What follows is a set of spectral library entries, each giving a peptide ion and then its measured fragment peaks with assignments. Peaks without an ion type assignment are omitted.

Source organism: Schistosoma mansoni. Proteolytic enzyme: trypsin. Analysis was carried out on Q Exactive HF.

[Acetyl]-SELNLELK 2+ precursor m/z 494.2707
  84.045  28 [imm E-H2O]
  84.081  14 [imm K-NH3]
  86.097  100 [imm L/I]
  87.056  12 [imm N]
  102.055  76 [a1+]
  129.102  17 [y1-H2O+]
  130.050  36 [b1+]
  130.086  13 [y1-NH3+]
  147.112  26 [y1+]
  215.138  10 [internal EL-CO]
  225.123  8 [internal EL-H2O]
  228.134  33 [internal LN]
  241.081  43 [b2-H2O+]
  243.133  9 [internal EL]
  259.092  9 [b2+]
  260.196  39 [y2+]
  339.165  18 [internal ELN-H2O]
  357.176  27 [internal ELN]
  371.228  26 [y3-H2O+]
  389.238  14 [y3+]
  470.260  13 [internal ELNL]
  502.323  25 [y4+]
  599.342  18 [y5-NH3+]
  616.365  55 [y5+]
  729.448  45 [y6+]
How sure: almost certain, 99%